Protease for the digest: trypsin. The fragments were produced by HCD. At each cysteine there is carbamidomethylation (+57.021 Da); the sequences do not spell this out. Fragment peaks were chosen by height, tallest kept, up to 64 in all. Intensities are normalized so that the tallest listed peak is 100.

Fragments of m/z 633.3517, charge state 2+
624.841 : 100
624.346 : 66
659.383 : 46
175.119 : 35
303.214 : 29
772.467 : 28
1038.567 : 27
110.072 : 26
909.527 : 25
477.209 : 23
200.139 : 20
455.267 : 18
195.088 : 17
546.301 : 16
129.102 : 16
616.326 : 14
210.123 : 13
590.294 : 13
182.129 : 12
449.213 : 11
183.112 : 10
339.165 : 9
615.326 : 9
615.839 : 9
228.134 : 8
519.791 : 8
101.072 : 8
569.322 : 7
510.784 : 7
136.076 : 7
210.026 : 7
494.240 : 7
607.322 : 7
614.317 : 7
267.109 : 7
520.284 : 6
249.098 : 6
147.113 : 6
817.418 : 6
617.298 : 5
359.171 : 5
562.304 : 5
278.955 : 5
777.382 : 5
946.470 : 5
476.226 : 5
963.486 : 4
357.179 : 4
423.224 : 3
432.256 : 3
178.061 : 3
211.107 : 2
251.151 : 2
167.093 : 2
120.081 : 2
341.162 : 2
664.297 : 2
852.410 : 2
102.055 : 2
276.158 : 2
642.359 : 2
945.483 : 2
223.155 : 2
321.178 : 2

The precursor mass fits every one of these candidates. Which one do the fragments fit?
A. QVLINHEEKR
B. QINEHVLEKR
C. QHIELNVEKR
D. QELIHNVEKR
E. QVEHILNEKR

(E)
Tally of matched b and y ions: 9 for A, 6 for B, 6 for C, 6 for D and 16 for E.

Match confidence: almost certain
Fragment ions: 101.072 (a1), 102.055 (imm. E), 110.072 (imm. H), 175.119 (y1), 200.139 (a2), 210.123 (b2-H2O), 211.107 (b2-NH3), 223.155 (int. HI-CO), 228.134 (b2), 249.098 (int. EH-H2O), 251.151 (int. HI), 267.109 (int. EH), 303.214 (y2), 339.165 (b3-H2O), 357.179 (b3), 432.256 (y3), 455.267 (y7 2+), 476.226 (b4-H2O), 477.209 (b4-NH3), 494.240 (b4), 510.784 (y8-H2O 2+), 519.791 (y8 2+), 546.301 (y4), 569.322 (y9 2+), 590.294 (b5-NH3), 607.322 (b5), 624.346 (prec-H2O 2+), 624.841 (prec-NH3 2+), 642.359 (y5-NH3), 659.383 (y5), 772.467 (y6), 817.418 (b7-NH3), 909.527 (y7), 945.483 (b8-H2O), 946.470 (b8-NH3), 963.486 (b8), 1038.567 (y8)